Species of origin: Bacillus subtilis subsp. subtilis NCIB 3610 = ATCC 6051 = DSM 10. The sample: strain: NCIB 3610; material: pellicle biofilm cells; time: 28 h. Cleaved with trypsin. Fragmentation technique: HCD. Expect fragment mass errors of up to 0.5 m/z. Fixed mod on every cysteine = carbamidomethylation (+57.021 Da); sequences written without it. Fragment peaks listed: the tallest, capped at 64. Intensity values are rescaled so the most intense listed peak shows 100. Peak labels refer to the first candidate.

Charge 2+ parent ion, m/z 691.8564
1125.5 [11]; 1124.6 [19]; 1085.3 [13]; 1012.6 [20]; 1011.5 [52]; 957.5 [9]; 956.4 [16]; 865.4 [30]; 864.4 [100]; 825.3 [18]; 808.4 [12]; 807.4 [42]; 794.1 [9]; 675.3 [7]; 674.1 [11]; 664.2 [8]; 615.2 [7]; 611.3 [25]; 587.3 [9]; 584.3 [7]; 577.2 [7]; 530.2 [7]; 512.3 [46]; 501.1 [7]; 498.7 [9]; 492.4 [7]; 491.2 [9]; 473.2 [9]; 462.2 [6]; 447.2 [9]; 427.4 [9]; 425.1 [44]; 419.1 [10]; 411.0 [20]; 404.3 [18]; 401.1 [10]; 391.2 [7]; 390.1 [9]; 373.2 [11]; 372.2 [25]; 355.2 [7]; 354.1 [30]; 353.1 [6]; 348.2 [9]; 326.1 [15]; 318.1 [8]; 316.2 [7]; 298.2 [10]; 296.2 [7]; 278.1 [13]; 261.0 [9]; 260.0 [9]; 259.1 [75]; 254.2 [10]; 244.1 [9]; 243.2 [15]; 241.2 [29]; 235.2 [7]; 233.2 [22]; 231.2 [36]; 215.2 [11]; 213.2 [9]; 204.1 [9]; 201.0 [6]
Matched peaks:
m/z 278.1: y2 +MK
m/z 425.1: y3 +F
m/z 512.3: y4 +S
m/z 611.3: y5 +V
m/z 807.4: y7 +PV
m/z 404.3: y7++
m/z 864.4: y8 +G
m/z 1011.5: y9 +F
m/z 1124.6: y10 +L
m/z 259.1: b2 +EE
m/z 372.2: b3 +L
m/z 241.2: b2-H2O
m/z 354.1: b3-H2O
m/z 501.1: b4-H2O
m/z 231.2: a2
m/z 491.2: a4
m/z 808.4: y7 isotope
m/z 865.4: y8 isotope
m/z 1012.6: y9 isotope
m/z 1125.5: y10 isotope
ID: EELFGPVVSFMK
Confidence: 99%
Chemical formula: C65H99N13O18S
Theoretical neutral mass: 1381.6952 Da
Protein's organism: Bacillus subtilis
Measured neutral mass: 1381.698 Da